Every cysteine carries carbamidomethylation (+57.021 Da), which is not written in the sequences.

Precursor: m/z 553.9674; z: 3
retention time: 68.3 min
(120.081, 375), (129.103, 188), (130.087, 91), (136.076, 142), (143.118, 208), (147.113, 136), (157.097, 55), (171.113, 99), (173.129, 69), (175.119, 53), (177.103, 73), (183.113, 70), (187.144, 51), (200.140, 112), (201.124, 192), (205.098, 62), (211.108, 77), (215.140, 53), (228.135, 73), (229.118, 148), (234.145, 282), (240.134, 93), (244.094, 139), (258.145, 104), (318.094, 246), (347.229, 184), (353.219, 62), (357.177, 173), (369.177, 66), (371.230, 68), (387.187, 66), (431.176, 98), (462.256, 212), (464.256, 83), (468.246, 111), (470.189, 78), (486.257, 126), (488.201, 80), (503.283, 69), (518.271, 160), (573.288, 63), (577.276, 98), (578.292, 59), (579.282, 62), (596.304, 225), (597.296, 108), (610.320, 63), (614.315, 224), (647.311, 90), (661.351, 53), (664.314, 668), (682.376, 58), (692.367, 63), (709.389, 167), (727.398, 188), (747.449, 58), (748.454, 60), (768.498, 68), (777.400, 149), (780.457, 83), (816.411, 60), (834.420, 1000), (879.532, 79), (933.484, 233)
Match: VGTLDQLVGLSDDLSK (confident, 99%)
Modified residues: none
Molecular formula: C71H122N18O27
Share of listed intensity explained: 71%
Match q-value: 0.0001
Measured neutral mass: 1658.880 Da
Peaks accounted for: 147.113 y1 | 234.145 y2 | 347.229 y3 | 462.256 y4 | 664.314 y6 | 777.400 y7 | 834.420 y8 | 933.484 y9 | 157.097 b2 | 258.145 b3 | 371.230 b4 | 486.257 b5 | 614.315 b6 | 727.398 b7 | 130.087 y1-17 | 816.411 y8-18 | 240.134 b3-18 | 353.219 b4-18 | 468.246 b5-18 | 596.304 b6-18 | 709.389 b7-18 | 129.103 a2 | 143.118 int GL-28 | 171.113 int GL | 173.129 int LS-28 | 183.113 int LS-18 | 187.144 int TL-28 | 201.124 int LS | 215.140 int TL | 229.118 int LD | 244.094 int DQ | 318.094 int SDD | 357.177 int LDQ | 387.187 int GTLD | 431.176 int LSDD

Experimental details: Digestion of the proteins employed trypsin. Ions fragmented via HCD.